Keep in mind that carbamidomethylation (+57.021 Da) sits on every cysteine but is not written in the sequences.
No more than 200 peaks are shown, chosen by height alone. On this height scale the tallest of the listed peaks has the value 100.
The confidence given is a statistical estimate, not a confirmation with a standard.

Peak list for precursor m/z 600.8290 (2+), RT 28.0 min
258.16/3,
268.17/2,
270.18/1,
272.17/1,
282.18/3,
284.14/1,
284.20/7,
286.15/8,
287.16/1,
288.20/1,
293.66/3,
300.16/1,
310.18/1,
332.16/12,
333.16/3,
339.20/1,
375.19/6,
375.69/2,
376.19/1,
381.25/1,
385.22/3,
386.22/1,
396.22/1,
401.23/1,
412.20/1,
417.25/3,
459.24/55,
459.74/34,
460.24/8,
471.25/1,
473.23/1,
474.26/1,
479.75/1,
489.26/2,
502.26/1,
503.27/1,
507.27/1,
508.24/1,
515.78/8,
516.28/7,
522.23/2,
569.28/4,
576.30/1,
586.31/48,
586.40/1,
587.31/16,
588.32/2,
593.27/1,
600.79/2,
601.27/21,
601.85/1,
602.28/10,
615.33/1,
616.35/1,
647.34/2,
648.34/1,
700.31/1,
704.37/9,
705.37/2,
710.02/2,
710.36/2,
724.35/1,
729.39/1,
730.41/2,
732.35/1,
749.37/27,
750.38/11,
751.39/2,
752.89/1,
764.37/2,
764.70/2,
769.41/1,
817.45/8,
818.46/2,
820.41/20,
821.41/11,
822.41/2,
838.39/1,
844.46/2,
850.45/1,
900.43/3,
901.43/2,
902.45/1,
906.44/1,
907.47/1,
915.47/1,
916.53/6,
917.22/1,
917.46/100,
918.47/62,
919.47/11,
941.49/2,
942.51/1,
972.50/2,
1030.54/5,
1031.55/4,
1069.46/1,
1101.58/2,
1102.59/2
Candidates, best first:
1. VALPAYPWQR | 99%
Modifications: none | Monoisotopic mass: 1199.6451 Da | Explained intensity: 78% | Bonds covered: 7 of 9 | Source protein: Polyketide synthase type I (MXAN_4526, Q1D3S9) | Residues: 900-909 | Species: Myxococcus xanthus | Measured neutral mass: 1199.643 Da | Order taken from the database: W8-R10
Peak identities: 917.46 (y7); 918.47 (y7 13C); 459.24 (y7 2+); 586.31 (y4); 459.74 (y7 2+ 13C); 749.37 (y5); 820.41 (y6); 587.31 (y4 13C); 332.16 (internal-PAY); 919.47 (y7 13C2); 821.41 (y6 13C); 750.38 (y5 13C); 515.78 (y8 2+); 286.15 (y2-NH3); 460.24 (y7 2+ 13C2); 284.20 (b3); 516.28 (y8 2+ 13C); 375.19 (y5 2+); 1030.54 (y8); 569.28 (y4-NH3); 1031.55 (y8 13C); 900.43 (y7-NH3); 282.18 (internal-ALP); 333.16 (internal-PAY 13C); 375.69 (y5 2+ 13C); 489.26 (y3); 1101.58 (y9); 588.32 (y4 13C2); 751.39 (y5 13C2); 1102.59 (y9 13C); 284.14 (internal-PW); 376.19 (y5 2+ 13C2); 732.35 (y5-NH3); 412.20 (internal-PWQ); 287.16 (y2-NH3 13C); 381.25 (b4); 507.27 (y8-NH3 2+)

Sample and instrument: The sample was sourced from Myxococcus xanthus DK 1622. Recorded for this sample: strain: DK1622 background; material: cells. Proteolysis was carried out with trypsin. MS instrument: Orbitrap Exploris 480 | fragmentation: HCD.